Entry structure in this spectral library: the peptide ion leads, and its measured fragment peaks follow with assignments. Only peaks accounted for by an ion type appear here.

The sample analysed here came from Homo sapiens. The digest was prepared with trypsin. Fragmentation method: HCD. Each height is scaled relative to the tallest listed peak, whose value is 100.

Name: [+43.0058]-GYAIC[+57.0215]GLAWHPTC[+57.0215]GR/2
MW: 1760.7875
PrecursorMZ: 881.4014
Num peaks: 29
232.140 5 y2
264.097 35 b2
331.143 6 internal-IC[+57.0215]G
335.134 90 b3
392.171 4 y3
402.179 6 internal-AIC[+57.0215]G
448.218 38 b4
493.221 5 y4
577.778 5 y10++
590.270 100 y5
608.245 5 b5
657.794 15 y11++
665.269 14 b6
714.335 12 y12++
727.328 52 y6
749.854 9 y13++
750.357 11 a7
778.352 17 b7
831.386 6 y14++
849.389 14 b8
872.884 10 precursor-NH3++
913.408 34 y7
984.444 36 y8
1097.528 7 y9
1144.535 4 a10
1154.548 28 y10
1172.527 13 b10
1314.581 51 y11
1427.667 11 y12
Certainty: confident, 99%

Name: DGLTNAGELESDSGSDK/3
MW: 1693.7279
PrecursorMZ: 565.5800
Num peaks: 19
147.112 7 y1
215.140 10 internal-LT
216.098 12 internal-TN
243.134 12 internal-EL
258.110 10 internal-AGE
262.141 10 y2
286.140 12 b3
406.194 14 y4
476.207 9 y5-NH3
493.227 50 y5
572.272 10 b6
608.254 19 y6
695.283 100 y7
741.314 14 b8-NH3
758.324 10 b8
806.312 29 y8-H2O
824.327 67 y8
854.394 12 b9-NH3
937.408 16 y9
Certainty: fairly confident, 90%

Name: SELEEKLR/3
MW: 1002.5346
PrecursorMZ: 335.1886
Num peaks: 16
112.088 8 imm. R-NH3
175.120 94 y1
189.088 100 a2
215.141 69 internal-EL-CO
217.083 54 b2
225.125 10 internal-EL-H2O
243.136 25 internal-EL
264.170 8 y4-H2O++
288.205 52 y2
328.693 16 y5-H2O++
416.301 36 y3
449.759 14 y7-H2O++
527.334 12 y4-H2O
545.345 86 y4
656.379 12 y5-H2O
674.390 56 y5
Certainty: confident, 98%